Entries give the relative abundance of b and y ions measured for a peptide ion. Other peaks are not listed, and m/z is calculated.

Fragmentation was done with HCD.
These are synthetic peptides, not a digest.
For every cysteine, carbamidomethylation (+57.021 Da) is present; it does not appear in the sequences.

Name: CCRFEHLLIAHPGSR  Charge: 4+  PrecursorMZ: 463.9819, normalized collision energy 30
175.119 179 y1+
208.616 862 y4++
262.151 21 y2+
277.146 61 y5++
312.664 22 y6++
319.172 351 y3+
367.549 58 y10+++
369.206 64 y7++
416.225 999 y4+
425.748 133 y8++
445.673 484 b6++
482.290 88 y9++
502.215 605 b7++
550.820 21 y10++
553.284 106 y5+
558.758 567 b8++
564.963 20 y14+++
615.300 233 b9++
624.321 149 y6+
650.818 224 b10++
737.405 79 y7+
753.281 167 b5+
890.340 107 b6+
1116.508 22 b8+
1300.629 71 b10+

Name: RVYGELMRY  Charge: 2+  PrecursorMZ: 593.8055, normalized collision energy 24
182.081 444 y1+
503.269 999 b8++
582.307 669 y4+
605.304 774 b5+
718.388 166 b6+
849.429 201 b7+
931.434 135 y7+
1030.503 248 y8+

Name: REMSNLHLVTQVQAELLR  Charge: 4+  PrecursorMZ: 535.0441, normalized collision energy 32
175.119 156 y1+
286.151 8 b2+
288.203 108 y2+
301.187 7 y5++
365.216 22 y6++
394.541 18 b10+++
401.287 223 y3+
414.751 9 y7++
417.191 8 b3+
434.708 487 b7++
491.250 572 b8++
530.330 329 y4+
536.616 8 b14+++
540.785 555 b9++
591.308 392 b10++
601.367 999 y5+
618.266 30 b5+
655.338 557 b11++
704.872 177 b12++
729.425 442 y6+
731.350 120 b6+
768.901 21 b13++
804.420 8 b14++
828.494 66 y7+
868.409 78 b7+
981.493 40 b8+
1080.562 26 b9+

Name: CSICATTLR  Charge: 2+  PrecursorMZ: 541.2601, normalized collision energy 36
175.119 158 y1+
248.070 274 b2+
288.203 36 y2+
361.154 89 b3+
389.251 68 y3+
417.729 5 y7++
490.298 221 y4+
561.336 419 y5+
721.366 999 y6+
834.450 445 y7+
921.482 194 y8+

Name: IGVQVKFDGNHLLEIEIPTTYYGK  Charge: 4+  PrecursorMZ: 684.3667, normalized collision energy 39
147.113 970 y1+
171.113 645 b2+
204.134 703 y2+
270.181 272 b3+
367.198 999 y3+
398.240 370 b4+
415.208 567 y7++
497.308 203 b5+
530.261 524 y4+
598.315 888 b11++
598.325 888 b16+++
631.309 428 y5+
654.857 546 b12++
711.399 294 b13++
732.356 695 y6+
775.920 916 b14++
829.409 884 y7+
863.451 152 b23+++
942.493 222 y8+
953.525 369 b17++
1058.563 396 b10+
1195.622 200 b11+

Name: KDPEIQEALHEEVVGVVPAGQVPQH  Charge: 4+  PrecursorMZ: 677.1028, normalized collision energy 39
156.077 999 y1+
244.129 52 b2+
284.135 15 y2+
381.188 225 y3+
417.217 72 y8++
480.257 25 y4+
581.299 33 b10++
645.820 45 b11++
657.346 22 b18+++
665.337 42 y6+
710.341 190 b12++
711.367 45 b6+
736.374 35 y7+
759.875 70 b13++
833.426 86 y8+
837.920 49 b15++
1024.531 22 b9+

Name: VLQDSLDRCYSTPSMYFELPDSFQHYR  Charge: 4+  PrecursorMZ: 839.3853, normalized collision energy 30
175.119 100 y1+
213.160 288 b2+
338.182 64 y2+
341.218 74 b3+
419.204 78 y6++
475.241 75 y3+
476.717 18 y7++
525.244 404 y8++
544.264 29 b9++
581.786 113 y9++
603.300 67 y4+
639.626 80 y15+++
646.307 49 y10++
669.311 39 b11++
702.319 53 y17+++
719.835 75 b12++
719.841 75 y11++
750.368 91 y5+
801.373 76 y12++
811.878 26 b14++
837.400 127 y6+
910.409 61 y14++
952.427 79 y7+
958.930 158 b16++
958.935 158 y15++
1006.453 97 b25+++
1032.464 73 b17++
1049.480 999 y8+
1087.520 57 b9+
1162.564 137 y9+
1250.583 54 b10+
1291.607 125 y10+
1438.663 139 b12+
1438.675 139 y11+

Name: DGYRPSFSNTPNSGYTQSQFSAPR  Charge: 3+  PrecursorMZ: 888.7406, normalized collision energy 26
175.119 96 y1+
272.172 420 y2+
343.209 241 y3+
430.241 255 y4+
492.220 211 b4+
511.257 123 y9++
563.252 261 b10++
577.309 263 y5+
705.368 161 y6+
712.315 106 b13++
740.826 92 b14++
770.363 999 y14++
792.400 539 y7+
820.887 141 y15++
822.358 87 b15++
823.373 160 b7+
872.882 99 b16++
910.405 90 b8+
920.458 335 y8+
1021.506 607 y9+
1024.448 216 b9+
1125.496 749 b10+
1184.569 121 y10+
1241.591 223 y11+
1336.592 94 b12+

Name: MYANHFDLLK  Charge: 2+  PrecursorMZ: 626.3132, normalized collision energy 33
147.113 999 y1+
260.197 401 y2+
295.111 628 b2+
366.148 226 b3+
373.281 266 y3+
386.721 164 y6++
440.176 77 b7++
443.743 155 y7++
479.261 324 y8++
480.191 25 b4+
488.308 220 y4+
560.793 479 y9++
617.250 194 b5+
635.376 418 y5+
764.318 121 b6+
772.435 374 y6+
879.345 547 b7+
886.478 322 y7+
957.515 732 y8+
992.429 458 b8+
1105.514 104 b9+
1120.579 279 y9+

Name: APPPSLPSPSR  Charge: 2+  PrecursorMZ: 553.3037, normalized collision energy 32
169.097 313 b2+
175.119 8 y1+
262.151 2 y2+
266.150 58 b3+
272.148 5 y5++
328.690 5 y6++
359.204 7 y3+
363.203 7 b4+
420.732 105 y8++
446.236 8 y4+
469.259 730 y9++
517.785 375 y10++
543.289 160 y5+
563.319 13 b6+
656.373 26 y6+
743.405 52 y7+
840.457 360 y8+
937.510 999 y9+
1034.563 6 y10+

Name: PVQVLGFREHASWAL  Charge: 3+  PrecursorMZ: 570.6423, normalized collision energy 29
132.102 999 y1+
197.128 383 b2+
203.139 797 y2+
325.187 364 b3+
389.218 69 y3+
424.255 190 b4+
476.250 38 y4+
537.340 90 b5+
582.320 316 b10++
617.838 418 b11++
661.354 932 b12++
693.370 161 y12++
754.394 224 b13++
757.399 286 y13++
789.912 214 b14++
806.933 140 y14++
813.389 48 y7+
897.531 41 b8+
1026.573 88 b9+
1286.664 59 y11+

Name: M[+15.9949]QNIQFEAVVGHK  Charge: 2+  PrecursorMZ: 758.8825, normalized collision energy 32
147.113 999 y1+
276.101 725 b2+
284.172 184 y2+
341.193 537 y3+
390.144 502 b3+
440.262 454 y4+
503.228 333 b4+
610.367 270 y6+
631.287 183 b5+
739.410 190 y7+
886.478 487 y8+
1014.537 588 y9+
1127.621 197 y10+
1241.664 398 y11+

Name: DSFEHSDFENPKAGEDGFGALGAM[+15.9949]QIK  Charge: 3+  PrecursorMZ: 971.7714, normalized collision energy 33
147.113 223 y1+
203.066 91 b2+
260.197 204 y2+
350.135 138 b3+
388.255 191 y3+
479.177 172 b4+
535.291 126 y4+
616.236 779 b5+
663.349 423 y6+
703.268 318 b6+
752.821 168 b13++
776.433 214 y7+
818.295 394 b7+
847.471 128 y8+
853.433 562 y17++
903.366 98 b16++
910.454 111 y18++
965.364 343 b8+
1033.922 102 b19++
1051.560 130 y10+
1069.440 207 b20++
1094.406 569 b9+
1106.023 109 y21++
1108.582 403 y11+
1149.539 162 y22++
1154.493 88 b22++
1208.449 999 b10+
1223.609 219 y12+
1409.673 270 y14+
1480.710 227 y15+

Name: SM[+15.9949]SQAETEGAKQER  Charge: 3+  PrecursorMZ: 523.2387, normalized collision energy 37
175.119 426 y1+
235.075 444 b2+
280.661 25 y4++
304.162 130 y2+
322.107 84 b3+
344.690 303 y6++
409.212 105 y7++
432.220 380 y3+
459.736 353 y8++
524.257 180 y9++
559.775 602 y10++
560.315 357 y4+
623.805 48 y11++
631.352 154 y5+
667.321 348 y12++
688.374 999 y6+
817.416 598 y7+
918.464 668 y8+
1047.506 380 y9+
1118.544 517 y10+